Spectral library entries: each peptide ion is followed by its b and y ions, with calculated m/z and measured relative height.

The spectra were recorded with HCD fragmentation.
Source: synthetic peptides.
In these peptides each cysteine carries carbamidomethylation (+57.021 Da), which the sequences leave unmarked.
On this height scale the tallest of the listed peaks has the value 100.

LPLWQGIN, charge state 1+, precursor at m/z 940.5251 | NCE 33
(133.061;12) <y_1> / (211.144;100) <b_2> / (324.228;59) <b_3> /
(431.225;14) <y_4> / (510.307;30) <b_4> / (617.304;13) <y_5> /
(638.366;30) <b_5> / (695.388;39) <b_6> / (827.441;18) <y_7>

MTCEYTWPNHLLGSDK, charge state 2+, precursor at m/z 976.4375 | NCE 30
(147.113;4) <y_1> / (233.095;6) <b_2> / (262.140;4) <y_2> /
(349.172;6) <y_3> / (393.126;7) <b_3> / (406.193;20) <y_4> /
(519.277;15) <y_5> / (522.169;16) <b_4> / (632.361;11) <y_6> /
(685.232;5) <b_5> / (715.857;2) <y_12²⁺> / (769.420;9) <y_7> /
(780.378;2) <y_13²⁺> / (786.280;6) <b_6> / (860.393;8) <y_14²⁺> /
(883.463;5) <y_8> / (910.917;4) <y_15²⁺> / (972.359;2) <b_7> /
(980.516;100) <y_9> / (1166.595;36) <y_10> / (1267.643;26) <y_11> /
(1430.706;13) <y_12> / (1433.598;2) <b_11> / (1546.682;4) <b_12> /
(1559.749;5) <y_13>

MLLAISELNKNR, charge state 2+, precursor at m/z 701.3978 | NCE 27
(175.119;4) <y_1> / (245.132;50) <b_2> / (289.162;5) <y_2> /
(358.216;39) <b_3> / (417.257;4) <y_3> / (429.253;49) <b_4> /
(430.733;4) <y_7²⁺> / (487.275;14) <y_8²⁺> / (522.793;25) <y_9²⁺> /
(531.300;11) <y_4> / (542.337;8) <b_5> / (579.336;65) <y_10²⁺> /
(629.369;1) <b_6> / (635.878;15) <y_11²⁺> / (644.384;15) <y_5> /
(758.412;3) <b_7> / (773.426;16) <y_6> / (860.458;100) <y_7> /
(973.543;54) <y_8> / (1044.580;48) <y_9> / (1157.664;27) <y_10>

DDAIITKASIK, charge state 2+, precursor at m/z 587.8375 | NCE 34
(147.113;15) <y_1> / (231.061;55) <b_2> / (260.197;4) <y_2> /
(302.098;100) <b_3> / (347.229;8) <y_3> / (380.750;7) <y_7²⁺> /
(415.182;18) <b_4> / (418.266;12) <y_4> / (437.292;9) <y_8²⁺> /
(472.811;9) <y_9²⁺> / (528.266;2) <b_5> / (530.324;2) <y_10²⁺> /
(546.361;8) <y_5> / (647.409;26) <y_6> / (760.493;39) <y_7> /
(873.577;8) <y_8> / (915.478;1) <b_9> / (944.614;3) <y_9>

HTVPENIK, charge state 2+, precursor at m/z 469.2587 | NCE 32
(147.113;73) <y_1> / (218.121;2) <b_4²⁺> / (239.114;75) <b_2> /
(260.197;21) <y_2> / (282.642;2) <b_5²⁺> / (338.182;49) <b_3> /
(339.664;3) <b_6²⁺> / (374.240;20) <y_3> / (503.282;3) <y_4> /
(564.278;35) <b_5> / (600.335;100) <y_5> / (678.321;65) <b_6> /
(699.404;42) <y_6> / (791.405;10) <b_7> / (800.451;32) <y_7>

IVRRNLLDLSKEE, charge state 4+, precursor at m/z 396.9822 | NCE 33
(148.060;2) <y_1> / (263.185;2) <b_4²⁺> / (277.103;2) <y_2> /
(320.206;21) <b_5²⁺> / (376.748;22) <b_6²⁺> / (405.198;8) <y_3> /
(433.290;10) <b_7²⁺> / (458.256;1) <y_11³⁺> / (490.804;100) <b_8²⁺> /
(492.230;17) <y_4> / (547.346;2) <b_9²⁺> / (605.314;1) <y_5>

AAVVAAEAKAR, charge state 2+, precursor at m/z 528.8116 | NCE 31
(143.081;10) <b_2> / (175.119;6) <y_1> / (242.150;63) <b_3> /
(246.156;5) <y_2> / (323.188;3) <y_6²⁺> / (341.218;20) <b_4> /
(358.706;20) <y_7²⁺> / (374.251;4) <y_3> / (408.240;47) <y_8²⁺> /
(412.255;11) <b_5> / (445.288;13) <y_4> / (457.775;42) <y_9²⁺> /
(483.293;4) <b_6> / (493.293;12) <y_10²⁺> / (574.331;19) <y_5> /
(612.335;2) <b_7> / (645.368;54) <y_6> / (716.405;100) <y_7> /
(815.473;59) <y_8> / (914.542;8) <y_9>

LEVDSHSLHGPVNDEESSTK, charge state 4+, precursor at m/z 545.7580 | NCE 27
(147.113;9) <y_1> / (243.134;65) <b_2> / (248.160;9) <y_2> /
(335.193;14) <y_3> / (342.202;2) <b_3> / (359.177;5) <b_10³⁺> /
(391.528;4) <b_11³⁺> / (422.225;48) <y_4> / (424.551;5) <b_12³⁺> /
(457.229;5) <b_4> / (462.565;8) <b_13³⁺> / (500.907;22) <b_14³⁺> /
(509.751;3) <b_9²⁺> / (538.262;27) <b_10²⁺> / (543.922;2) <b_15³⁺> /
(544.261;6) <b_5> / (546.257;39) <y_15³⁺> / (551.267;67) <y_5> /
(553.254;9) <y_10²⁺> / (575.268;25) <y_16³⁺> / (581.765;14) <y_11²⁺> /
(586.788;5) <b_11²⁺> / (613.610;20) <y_17³⁺> / (636.323;32) <b_12²⁺> /
(646.633;100) <y_18³⁺> / (650.294;6) <y_12²⁺> / (678.640;9) <b_19³⁺> /
(680.310;28) <y_6> / (681.320;10) <b_6> / (689.647;58) <y_19³⁺> /
(693.344;21) <b_13²⁺> / (750.352;13) <y_14²⁺> / (750.857;66) <b_14²⁺> /
(795.337;30) <y_7> / (815.379;19) <b_15²⁺> / (818.882;2) <y_15²⁺> /
(862.398;9) <y_16²⁺> / (879.900;4) <b_16²⁺> / (881.436;2) <b_8> /
(909.380;25) <y_8> / (919.911;12) <y_17²⁺> / (1008.448;4) <y_9> /
(1018.495;4) <b_9> / (1075.517;3) <b_10> / (1105.501;3) <y_10> /
(1162.522;6) <y_11>